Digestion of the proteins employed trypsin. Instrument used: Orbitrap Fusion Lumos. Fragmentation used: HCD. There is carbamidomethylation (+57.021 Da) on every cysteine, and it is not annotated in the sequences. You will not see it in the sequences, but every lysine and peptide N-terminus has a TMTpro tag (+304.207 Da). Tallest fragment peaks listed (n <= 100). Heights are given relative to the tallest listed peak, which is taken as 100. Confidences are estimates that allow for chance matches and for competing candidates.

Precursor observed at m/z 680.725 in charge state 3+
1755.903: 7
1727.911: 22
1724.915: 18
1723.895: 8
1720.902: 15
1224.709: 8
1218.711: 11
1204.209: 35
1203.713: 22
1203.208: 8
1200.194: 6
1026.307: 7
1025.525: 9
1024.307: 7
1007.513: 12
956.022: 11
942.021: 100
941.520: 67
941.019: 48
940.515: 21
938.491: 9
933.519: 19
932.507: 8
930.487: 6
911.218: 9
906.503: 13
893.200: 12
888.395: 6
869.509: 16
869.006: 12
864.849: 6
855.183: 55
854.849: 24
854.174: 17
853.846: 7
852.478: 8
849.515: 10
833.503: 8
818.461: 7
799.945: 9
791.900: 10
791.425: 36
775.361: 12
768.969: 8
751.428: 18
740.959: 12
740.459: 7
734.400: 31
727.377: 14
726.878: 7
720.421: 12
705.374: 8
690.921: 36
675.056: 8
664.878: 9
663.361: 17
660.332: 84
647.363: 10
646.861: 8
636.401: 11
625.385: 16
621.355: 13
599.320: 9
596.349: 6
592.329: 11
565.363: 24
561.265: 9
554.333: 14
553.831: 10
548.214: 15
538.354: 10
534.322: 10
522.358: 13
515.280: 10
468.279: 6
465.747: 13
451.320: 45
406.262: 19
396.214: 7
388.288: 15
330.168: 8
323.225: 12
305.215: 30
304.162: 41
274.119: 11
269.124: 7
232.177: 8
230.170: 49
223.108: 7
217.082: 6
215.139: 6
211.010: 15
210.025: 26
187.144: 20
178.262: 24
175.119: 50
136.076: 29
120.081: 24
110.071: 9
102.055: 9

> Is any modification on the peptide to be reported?
No.

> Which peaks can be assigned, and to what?
- immonium E, 102.055
- y1, 175.119
- y2, 304.162
- cleaved tag, 305.215
- b1, 406.262
- b2, 534.322
- y5, 561.265
- b3, 621.355
- y6, 660.332
- precursor-NH3+++, 675.056
- b7++, 690.921
- b4, 720.421
- b8++, 740.459
- b8++ isotope, 740.959
- b9++, 768.969
- y7, 775.361
- b5, 833.503
- b11++, 869.006
- b11++ isotope, 869.509
- b12++, 933.519

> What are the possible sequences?
* TQSVLKDVGAEER (near certain)